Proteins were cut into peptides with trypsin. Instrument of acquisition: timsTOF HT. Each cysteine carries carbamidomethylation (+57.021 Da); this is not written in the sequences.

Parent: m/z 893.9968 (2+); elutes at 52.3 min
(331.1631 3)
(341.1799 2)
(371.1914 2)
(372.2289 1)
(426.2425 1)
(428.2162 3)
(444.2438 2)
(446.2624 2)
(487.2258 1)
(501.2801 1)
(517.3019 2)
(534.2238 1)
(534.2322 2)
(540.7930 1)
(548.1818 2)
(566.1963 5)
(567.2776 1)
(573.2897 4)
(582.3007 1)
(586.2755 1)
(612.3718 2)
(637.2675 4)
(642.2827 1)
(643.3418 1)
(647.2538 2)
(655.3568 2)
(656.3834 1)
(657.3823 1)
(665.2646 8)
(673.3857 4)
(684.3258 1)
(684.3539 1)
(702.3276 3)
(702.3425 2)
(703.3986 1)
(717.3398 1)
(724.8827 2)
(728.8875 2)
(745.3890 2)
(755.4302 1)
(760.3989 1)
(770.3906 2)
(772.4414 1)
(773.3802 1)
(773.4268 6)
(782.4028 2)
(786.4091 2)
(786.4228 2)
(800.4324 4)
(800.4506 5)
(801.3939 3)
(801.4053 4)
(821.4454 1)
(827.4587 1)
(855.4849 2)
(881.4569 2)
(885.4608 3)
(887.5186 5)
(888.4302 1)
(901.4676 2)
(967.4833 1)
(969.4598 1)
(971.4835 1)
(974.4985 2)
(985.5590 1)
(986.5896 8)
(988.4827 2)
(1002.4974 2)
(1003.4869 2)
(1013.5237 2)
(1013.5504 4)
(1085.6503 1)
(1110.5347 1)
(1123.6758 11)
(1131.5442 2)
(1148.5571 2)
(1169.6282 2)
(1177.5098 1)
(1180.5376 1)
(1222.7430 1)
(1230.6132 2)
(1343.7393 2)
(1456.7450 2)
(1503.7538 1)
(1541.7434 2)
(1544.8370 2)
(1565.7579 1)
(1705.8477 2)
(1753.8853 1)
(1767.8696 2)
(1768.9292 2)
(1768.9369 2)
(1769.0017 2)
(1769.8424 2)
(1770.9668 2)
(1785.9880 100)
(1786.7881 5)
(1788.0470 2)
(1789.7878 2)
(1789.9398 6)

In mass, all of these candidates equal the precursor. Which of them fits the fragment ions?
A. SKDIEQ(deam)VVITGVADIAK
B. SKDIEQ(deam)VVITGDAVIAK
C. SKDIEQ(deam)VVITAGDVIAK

Answer: A
How many b and y ions match? 16 for A, 14 for B and 14 for C.

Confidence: high, 99%
Fragment ions:
331.1631 → b3
426.2425 → b4-H2O
444.2438 → b4
446.2624 → y4
517.3019 → y5
573.2897 → b5
673.3857 → y7
684.3258 → b6-H2O
702.3276 → b6
728.8875 → b14^2+
786.4228 → y15^2+
801.3939 → b7
887.5186 → y9
985.5590 → a9
986.5896 → y10
1013.5504 → b9
1085.6503 → y11
1343.7393 → y13
1456.7450 → b14